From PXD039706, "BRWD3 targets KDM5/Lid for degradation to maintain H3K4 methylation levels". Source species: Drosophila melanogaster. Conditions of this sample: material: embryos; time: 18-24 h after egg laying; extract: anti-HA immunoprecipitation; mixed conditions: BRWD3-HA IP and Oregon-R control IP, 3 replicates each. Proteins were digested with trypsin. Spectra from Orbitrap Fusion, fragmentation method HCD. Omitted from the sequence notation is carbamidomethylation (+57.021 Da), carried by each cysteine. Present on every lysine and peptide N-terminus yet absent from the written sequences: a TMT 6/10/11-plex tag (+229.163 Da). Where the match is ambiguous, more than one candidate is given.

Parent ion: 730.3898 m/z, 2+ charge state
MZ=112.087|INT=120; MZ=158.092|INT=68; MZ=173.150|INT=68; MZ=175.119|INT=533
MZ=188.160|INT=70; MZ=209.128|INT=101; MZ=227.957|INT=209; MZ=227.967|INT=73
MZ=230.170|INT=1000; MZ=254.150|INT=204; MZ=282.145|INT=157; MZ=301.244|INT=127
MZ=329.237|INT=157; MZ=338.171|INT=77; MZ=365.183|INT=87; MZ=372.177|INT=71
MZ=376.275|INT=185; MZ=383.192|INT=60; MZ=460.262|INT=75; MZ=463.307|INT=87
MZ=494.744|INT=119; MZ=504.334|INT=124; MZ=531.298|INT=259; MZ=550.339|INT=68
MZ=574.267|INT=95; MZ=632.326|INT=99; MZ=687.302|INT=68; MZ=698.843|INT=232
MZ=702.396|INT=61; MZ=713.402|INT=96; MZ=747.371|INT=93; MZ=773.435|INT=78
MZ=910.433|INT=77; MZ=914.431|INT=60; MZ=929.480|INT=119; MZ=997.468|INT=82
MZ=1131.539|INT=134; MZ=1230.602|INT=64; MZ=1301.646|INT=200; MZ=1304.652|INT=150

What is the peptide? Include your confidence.
VSDSEYSSK
Certainty: 99%

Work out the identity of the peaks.
cleaved tag (230.170), a1+ (301.244), b1+ (329.237), y1+ (376.275), y2+ (463.307), b3+ (531.298), y3+ (550.339), y4+ (713.402), b5+ (747.371), b6+ (910.433), y6+ (929.480), b7+ (997.468), y8+ (1131.539)

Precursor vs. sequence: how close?
The expected m/z is 730.3877, making the error +2.9 ppm.